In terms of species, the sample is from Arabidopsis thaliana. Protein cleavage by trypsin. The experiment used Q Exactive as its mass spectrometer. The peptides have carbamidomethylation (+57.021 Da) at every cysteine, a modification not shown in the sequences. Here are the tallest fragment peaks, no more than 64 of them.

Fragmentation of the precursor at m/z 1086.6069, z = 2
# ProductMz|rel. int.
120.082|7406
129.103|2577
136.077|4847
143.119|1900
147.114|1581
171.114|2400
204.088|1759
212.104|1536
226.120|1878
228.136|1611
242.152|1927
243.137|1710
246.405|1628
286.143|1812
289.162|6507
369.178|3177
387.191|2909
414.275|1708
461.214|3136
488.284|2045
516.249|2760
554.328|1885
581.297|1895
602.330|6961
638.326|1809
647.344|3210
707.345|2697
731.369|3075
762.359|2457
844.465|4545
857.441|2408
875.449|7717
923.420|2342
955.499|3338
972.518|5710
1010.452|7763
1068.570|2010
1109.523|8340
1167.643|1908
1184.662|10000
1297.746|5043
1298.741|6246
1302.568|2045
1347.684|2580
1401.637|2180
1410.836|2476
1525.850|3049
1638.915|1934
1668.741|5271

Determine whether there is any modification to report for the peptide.
Nope.

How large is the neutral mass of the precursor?
It comes to 2171.199 Da, via (m/z − 1.00728) × 2.

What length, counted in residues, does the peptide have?
The peptide is 19 residues long.

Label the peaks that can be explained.
147.114 is y1, 488.284 is y4, 602.330 is y5, 731.369 is y6, 844.465 is y7, 972.518 is y8, 1184.662 is y10, 1297.746 is y11, 1410.836 is y12, 1525.850 is y13, 1638.915 is y14, 286.143 is b3, 387.191 is b4, 647.344 is b6, 762.359 is b7, 875.449 is b8, 129.103 is y1-H2O, 955.499 is y8-NH3, 1068.570 is y9-NH3, 1167.643 is y10-NH3, 369.178 is b4-H2O, 516.249 is b5-H2O, 857.441 is b8-H2O, 143.119 is internal GL-CO, 171.114 is internal GL, 228.136 is internal NL, 242.152 is internal IQ, 243.137 is internal IE, 120.082 is imm(F), 1298.741 is y11 M+1

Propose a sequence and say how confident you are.
DGLTFLDLIVIQIENLNNK
ID confidence: 99%

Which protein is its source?
UTP--glucose-1-phosphate uridylyltransferase 1 (UGP1, P57751), residues 107 to 125 (shared; other genes: 4).